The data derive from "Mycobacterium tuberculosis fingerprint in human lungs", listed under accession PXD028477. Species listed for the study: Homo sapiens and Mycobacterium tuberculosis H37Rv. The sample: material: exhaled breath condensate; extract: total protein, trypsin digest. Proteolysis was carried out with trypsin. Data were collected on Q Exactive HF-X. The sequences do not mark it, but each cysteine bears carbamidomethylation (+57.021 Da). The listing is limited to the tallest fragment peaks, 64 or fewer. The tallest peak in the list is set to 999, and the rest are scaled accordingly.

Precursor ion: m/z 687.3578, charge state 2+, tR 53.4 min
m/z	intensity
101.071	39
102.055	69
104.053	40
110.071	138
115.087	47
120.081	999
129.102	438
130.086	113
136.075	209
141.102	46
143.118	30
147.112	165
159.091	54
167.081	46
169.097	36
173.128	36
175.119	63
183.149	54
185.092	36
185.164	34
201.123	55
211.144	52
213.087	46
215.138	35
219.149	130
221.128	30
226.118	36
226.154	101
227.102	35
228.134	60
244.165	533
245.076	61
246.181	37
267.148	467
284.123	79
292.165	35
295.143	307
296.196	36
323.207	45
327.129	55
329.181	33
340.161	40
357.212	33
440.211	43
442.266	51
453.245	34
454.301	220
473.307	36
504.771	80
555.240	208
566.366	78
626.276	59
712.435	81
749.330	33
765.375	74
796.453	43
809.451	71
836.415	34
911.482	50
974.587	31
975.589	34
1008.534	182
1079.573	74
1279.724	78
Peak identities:
ion	m/z
F immonium	120.081
y1-H2O	129.102
y1-NH3	130.086
int(AP-CO)	141.102
y1	147.112
int(AP)	169.097
int(PI-CO)	183.149
int(PD-CO)	185.092
int(PI)	211.144
int(PD)	213.087
y2-H2O	226.154
int(NL)	228.134
y2	244.165
a2	267.148
int(APD)	284.123
b2	295.143
int(PDN)	327.129
int(PDNL)	440.211
y4	454.301
y9^2	504.771
int(PDNLD)	555.240
y7	796.453
y8	911.482
y9	1008.534
y10	1079.573
Putative peptide: FFAPDNLDPIPK [high, 99%]
Backbone bonds with an ion: 7 of 11
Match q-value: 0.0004
Protein match: Inter-alpha-trypsin inhibitor heavy chain H2 (ITIH2, P19823)
Measured neutral mass: 1372.701 Da
Residues whose order the peaks leave open: N6-D8, P9-I10